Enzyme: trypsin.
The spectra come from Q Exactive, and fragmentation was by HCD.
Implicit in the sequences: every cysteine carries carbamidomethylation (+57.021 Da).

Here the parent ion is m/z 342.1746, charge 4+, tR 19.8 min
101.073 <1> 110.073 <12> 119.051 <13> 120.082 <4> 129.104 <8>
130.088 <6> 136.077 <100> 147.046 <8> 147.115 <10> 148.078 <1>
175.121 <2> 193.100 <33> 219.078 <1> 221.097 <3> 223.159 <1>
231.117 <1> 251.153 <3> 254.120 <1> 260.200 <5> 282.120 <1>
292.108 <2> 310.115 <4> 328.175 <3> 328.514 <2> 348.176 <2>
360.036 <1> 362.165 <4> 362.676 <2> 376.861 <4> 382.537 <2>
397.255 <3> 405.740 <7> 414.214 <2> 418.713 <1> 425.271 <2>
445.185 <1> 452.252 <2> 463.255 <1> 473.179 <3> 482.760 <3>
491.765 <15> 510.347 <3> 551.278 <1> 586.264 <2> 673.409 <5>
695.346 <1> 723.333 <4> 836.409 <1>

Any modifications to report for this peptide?
No, none.

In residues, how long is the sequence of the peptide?
The peptide is 11 residues long.

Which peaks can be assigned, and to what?
| m/z | ion |
|---|---|
| 110.073 | immonium H |
| 129.104 | y1-H2O |
| 130.088 | y1-NH3 |
| 136.077 | immonium Y |
| 147.115 | y1 |
| 193.100 | a2 |
| 221.097 | b2 |
| 223.159 | internal IH-CO |
| 251.153 | internal IH |
| 260.200 | y2 |
| 328.175 | y8^3+ |
| 382.537 | y9^3+ |
| 405.740 | y6^2+ |
| 463.255 | y7^2+ |
| 482.760 | y8-H2O^2+ |
| 491.765 | y8^2+ |
| 510.347 | y4 |
| 551.278 | internal HYIH |
| 673.409 | y5 |

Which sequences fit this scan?
YGYGDHYIHIK
How sure: near certain